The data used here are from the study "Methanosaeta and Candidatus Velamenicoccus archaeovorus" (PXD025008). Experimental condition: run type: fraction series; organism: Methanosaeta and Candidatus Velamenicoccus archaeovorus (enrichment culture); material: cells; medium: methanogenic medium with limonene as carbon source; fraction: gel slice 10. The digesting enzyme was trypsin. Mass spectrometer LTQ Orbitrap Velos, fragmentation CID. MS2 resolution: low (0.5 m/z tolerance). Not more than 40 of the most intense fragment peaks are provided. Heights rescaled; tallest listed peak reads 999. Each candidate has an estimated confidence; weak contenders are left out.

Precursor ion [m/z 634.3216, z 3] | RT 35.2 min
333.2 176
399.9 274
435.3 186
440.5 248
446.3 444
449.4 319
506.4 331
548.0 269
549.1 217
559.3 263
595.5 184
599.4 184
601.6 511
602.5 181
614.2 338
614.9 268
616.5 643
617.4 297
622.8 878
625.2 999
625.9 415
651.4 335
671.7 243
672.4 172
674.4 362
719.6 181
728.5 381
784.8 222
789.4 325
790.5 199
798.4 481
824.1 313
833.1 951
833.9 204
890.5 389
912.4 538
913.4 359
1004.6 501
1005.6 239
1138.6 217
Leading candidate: VHKFGNDVNTDDIISAR (prob. 0.99)
Formula: C81H129N25O28; Monoisotopic mass: 1899.9439 Da; Mass error: -0.5 ppm; Explained intensity: 54%; Bond coverage: 10 of 16; Observed mass: 1899.943 Da; Order not shown by the fragments: K3-D7, S15-R17
Fragment ions:
333.2 176 y3
399.9 274 b7++
435.3 186 ?
440.5 248 b8-H2O++
446.3 444 y4
449.4 319 b8++
506.4 331 b9++
548.0 269 b10-H2O++
549.1 217 ?
559.3 263 y5
595.5 184 ?
599.4 184 ?
601.6 511 y16+++
602.5 181 ?
614.2 338 b11++
614.9 268 ?
616.5 643 ?
617.4 297 ?
622.8 878 ?
625.2 999 ?
625.9 415 ?
651.4 335 ?
671.7 243 b12++
672.4 172 ?
674.4 362 y6
719.6 181 b13-H2O++
728.5 381 b13++
784.8 222 b14++
789.4 325 y7
790.5 199 y7 iso1
798.4 481 b7
824.1 313 ?
833.1 951 y15++
833.9 204 ?
890.5 389 y8
912.4 538 ?
913.4 359 ?
1004.6 501 y9
1005.6 239 y9 iso1
1138.6 217 ?